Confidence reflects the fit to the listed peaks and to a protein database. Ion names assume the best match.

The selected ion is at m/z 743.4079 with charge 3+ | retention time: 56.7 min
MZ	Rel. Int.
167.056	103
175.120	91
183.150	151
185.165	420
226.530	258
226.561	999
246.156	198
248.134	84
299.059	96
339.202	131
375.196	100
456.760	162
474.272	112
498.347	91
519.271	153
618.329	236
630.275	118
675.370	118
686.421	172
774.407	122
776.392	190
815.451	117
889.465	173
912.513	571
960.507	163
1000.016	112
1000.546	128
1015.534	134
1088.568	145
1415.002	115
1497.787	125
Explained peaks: 175.120 [y1 +R]; 246.156 [y2 +A]; 375.196 [y3 +E]; 474.272 [y4 +V]; 686.421 [y6 +VL]; 815.451 [y7 +E]; 912.513 [y8 +P]; 456.760 [y8++]; 1497.787 [y14]; 1000.016 [y19-NH3++]; 185.165 [a2]
Call: LVPQGHVVGVENSPEVLVEAR (probable)
Chemical formula: C98H162N28O31
Precursor mass error: +2.6 ppm
Bond coverage: 8 of 20
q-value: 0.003

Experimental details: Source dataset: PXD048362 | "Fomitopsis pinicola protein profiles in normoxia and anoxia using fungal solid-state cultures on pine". Species of origin: Fomitopsis pinicola. Protease for the digest: trypsin. Instrument: Orbitrap Exploris 480.